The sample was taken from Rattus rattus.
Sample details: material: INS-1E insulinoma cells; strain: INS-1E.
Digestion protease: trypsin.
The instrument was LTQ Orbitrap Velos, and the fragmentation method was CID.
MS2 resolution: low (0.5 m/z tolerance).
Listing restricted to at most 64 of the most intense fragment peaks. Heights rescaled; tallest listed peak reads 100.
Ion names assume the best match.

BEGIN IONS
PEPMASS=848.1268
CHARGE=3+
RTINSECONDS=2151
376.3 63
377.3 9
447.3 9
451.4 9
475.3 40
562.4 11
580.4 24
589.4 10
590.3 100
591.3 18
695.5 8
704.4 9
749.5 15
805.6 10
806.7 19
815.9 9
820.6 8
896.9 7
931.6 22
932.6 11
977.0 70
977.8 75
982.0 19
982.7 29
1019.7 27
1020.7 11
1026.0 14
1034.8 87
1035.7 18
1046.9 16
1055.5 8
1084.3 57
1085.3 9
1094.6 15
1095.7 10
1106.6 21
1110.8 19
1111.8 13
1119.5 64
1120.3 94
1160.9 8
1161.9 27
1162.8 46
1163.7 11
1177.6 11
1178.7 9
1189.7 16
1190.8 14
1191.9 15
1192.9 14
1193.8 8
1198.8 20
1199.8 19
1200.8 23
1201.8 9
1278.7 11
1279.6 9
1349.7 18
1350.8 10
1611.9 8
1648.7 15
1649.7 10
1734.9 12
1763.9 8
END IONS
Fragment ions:
ion	m/z
b1	376.3
b1 M+1	377.3
a2	447.3
y1	451.4
b2	475.3
a3 or y2-H2O	562.4
y2	580.4
y8^2+	589.4
b3	590.3
b3 M+1	591.3
y3	695.5
b4	704.4
y12^2+	806.7
b6	931.6
b6 M+1	932.6
y15^2+	977.0
b16^2+	982.0
y6	1019.7
y6 M+1	1020.7
y16^2+	1034.8
b17^2+	1046.9
y17^2+	1084.3
b7	1094.6
b7 M+1	1095.7
y7	1106.6
y8	1177.6
y8 M+1	1178.7
y9	1278.7
y9 M+1	1279.6
y10	1349.7
y10 M+1	1350.8
y12	1611.9
Proposed peptides: {"(itraq8)-AVDNQVYVATASPARDEK(itraq8)": "very strong, 99%"}
Mods: an iTRAQ 8-plex tag on the N-terminus and an iTRAQ 8-plex tag on K18; Monoisotopic mass: 2541.3648 Da; From protein: Omega-amidase NIT2 (Nit2, Q497B0); Location: 196-213